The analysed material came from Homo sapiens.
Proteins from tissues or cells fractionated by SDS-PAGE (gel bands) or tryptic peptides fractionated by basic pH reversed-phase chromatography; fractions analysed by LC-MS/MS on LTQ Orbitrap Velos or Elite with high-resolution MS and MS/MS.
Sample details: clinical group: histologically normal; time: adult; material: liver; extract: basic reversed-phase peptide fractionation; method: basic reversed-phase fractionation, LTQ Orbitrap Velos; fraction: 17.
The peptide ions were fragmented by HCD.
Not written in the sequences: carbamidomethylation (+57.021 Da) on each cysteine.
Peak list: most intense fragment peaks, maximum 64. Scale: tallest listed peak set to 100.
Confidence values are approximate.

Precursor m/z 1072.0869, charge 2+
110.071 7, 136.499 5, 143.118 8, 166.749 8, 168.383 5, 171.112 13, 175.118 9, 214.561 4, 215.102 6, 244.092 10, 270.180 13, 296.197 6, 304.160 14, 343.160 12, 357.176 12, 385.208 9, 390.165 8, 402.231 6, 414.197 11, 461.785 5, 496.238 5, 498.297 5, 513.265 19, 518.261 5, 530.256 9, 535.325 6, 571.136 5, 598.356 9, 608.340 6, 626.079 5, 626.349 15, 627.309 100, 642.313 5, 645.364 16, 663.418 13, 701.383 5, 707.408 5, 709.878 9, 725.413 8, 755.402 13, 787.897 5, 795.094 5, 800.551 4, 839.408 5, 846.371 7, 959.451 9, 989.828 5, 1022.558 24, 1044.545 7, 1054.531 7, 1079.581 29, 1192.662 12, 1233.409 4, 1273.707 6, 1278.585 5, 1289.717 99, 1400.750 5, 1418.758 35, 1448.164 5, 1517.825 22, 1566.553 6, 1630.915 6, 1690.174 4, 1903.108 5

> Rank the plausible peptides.
GLVDQLVEPLGPGLKPPEER
Reliability: firm, 99%

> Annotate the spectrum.
- a2, 143.118
- b2, 171.112
- y1, 175.118
- internal-VD, 215.102
- internal-DQ, 244.092
- b3, 270.180
- y2, 304.160
- internal-VDQ, 343.160
- internal-DQL, 357.176
- b4, 385.208
- b5-NH3, 496.238
- b5, 513.265
- y4, 530.256
- internal-PLGPGL, 535.325
- a6, 598.356
- b6-H2O, 608.340
- b6, 626.349
- y5, 627.309
- y12²⁺, 645.364
- b7-H2O, 707.408
- y13²⁺, 709.878
- b7, 725.413
- y6, 755.402
- y9, 1022.558
- y10, 1079.581
- y11, 1192.662
- y12, 1289.717
- y13-H2O, 1400.750
- y13, 1418.758
- y14, 1517.825
- y15, 1630.915

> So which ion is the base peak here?
That's y5 at m/z 627.309, in other words the last 5 residues (PPEER), charge 1+.

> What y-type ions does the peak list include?
y1, y2, y4, y5, y6, y9, y10, y11, y12, y13, y14 and y15.

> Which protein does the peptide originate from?
Trifunctional enzyme subunit alpha, mitochondrial (HADHA, P40939), residues 216 to 235.